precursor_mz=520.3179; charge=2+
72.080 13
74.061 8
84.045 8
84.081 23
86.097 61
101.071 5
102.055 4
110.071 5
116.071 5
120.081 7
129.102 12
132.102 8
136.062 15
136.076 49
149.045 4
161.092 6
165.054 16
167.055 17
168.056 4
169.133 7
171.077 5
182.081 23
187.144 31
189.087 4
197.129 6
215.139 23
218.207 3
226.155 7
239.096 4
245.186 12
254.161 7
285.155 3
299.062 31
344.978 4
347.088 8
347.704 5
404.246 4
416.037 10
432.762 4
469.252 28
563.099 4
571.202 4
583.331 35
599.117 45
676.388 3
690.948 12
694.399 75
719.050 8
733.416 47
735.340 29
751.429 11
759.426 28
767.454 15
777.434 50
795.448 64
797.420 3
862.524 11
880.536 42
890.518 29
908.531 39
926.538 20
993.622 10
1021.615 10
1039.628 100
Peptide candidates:
1) RPNTPKTLL: 0.99
Modified residues: none; Monoisotopic mass: 1038.6186 Da; Precursor mass error: +2.6 ppm; Backbone bonds with an ion: 5 of 8; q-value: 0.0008
Peak assignments: Imm-T 74.061, Imm-K-NH3 84.081, Imm-L/I 86.097, y1 132.102, y2 245.186, b2 254.161, b6^2 347.704, b4 469.252, b6-H2O 676.388, b6 694.399, a7 767.454, b7-H2O 777.434, b7 795.448, a8 880.536, b8-H2O 890.518, b8 908.531, p 1039.628

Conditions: Source species: Homo sapiens. Recorded for this sample: extract: MHC class I immunoprecipitated peptides. No enzymatic digestion preceded the measurement of these peptides. The mass spectrometer used for acquisition was orbitrap.